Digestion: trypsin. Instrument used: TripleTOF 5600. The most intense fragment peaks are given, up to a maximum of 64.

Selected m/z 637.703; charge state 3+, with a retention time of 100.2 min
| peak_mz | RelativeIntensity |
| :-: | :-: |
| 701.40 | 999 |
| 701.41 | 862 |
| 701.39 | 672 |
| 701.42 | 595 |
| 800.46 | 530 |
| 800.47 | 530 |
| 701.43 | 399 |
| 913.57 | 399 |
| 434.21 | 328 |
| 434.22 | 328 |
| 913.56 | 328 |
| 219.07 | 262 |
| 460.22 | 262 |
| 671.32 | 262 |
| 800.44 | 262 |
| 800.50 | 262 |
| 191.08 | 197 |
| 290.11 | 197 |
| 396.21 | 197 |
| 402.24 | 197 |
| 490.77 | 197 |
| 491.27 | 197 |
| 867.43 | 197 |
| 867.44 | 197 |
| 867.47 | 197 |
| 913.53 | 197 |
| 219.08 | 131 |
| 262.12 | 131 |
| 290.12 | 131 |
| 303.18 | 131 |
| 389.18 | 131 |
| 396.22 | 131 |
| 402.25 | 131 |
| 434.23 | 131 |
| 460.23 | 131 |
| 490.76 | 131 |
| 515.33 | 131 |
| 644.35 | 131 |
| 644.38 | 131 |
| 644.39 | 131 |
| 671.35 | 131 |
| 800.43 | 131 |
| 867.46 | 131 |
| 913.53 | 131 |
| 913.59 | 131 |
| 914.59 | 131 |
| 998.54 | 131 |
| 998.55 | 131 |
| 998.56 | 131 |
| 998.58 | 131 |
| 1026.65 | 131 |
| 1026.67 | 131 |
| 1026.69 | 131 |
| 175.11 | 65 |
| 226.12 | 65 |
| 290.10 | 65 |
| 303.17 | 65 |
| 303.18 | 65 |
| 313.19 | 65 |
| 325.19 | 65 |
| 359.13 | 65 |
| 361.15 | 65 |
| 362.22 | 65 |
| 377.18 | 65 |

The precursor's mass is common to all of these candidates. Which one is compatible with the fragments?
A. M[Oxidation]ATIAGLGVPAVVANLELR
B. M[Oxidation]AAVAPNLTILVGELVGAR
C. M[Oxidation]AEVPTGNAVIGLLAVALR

Option B: M[Oxidation]AAVAPNLTILVGELVGAR. b and y ion matches: 4 for A, 13 for B and 1 for C.

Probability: 99%
Fragment ions: 219.08 [b2], 262.12 [a3], 290.12 [b3], 303.18 [y3], 325.19 [b4-CH4SO], 402.25 [y4], 460.23 [b5], 515.33 [y5], 644.38 [y6], 671.32 [b7], 701.40 [y7], 800.46 [y8], 867.44 [b9-H2O], 913.53 [y9], 998.54 [b10], 1026.65 [y10]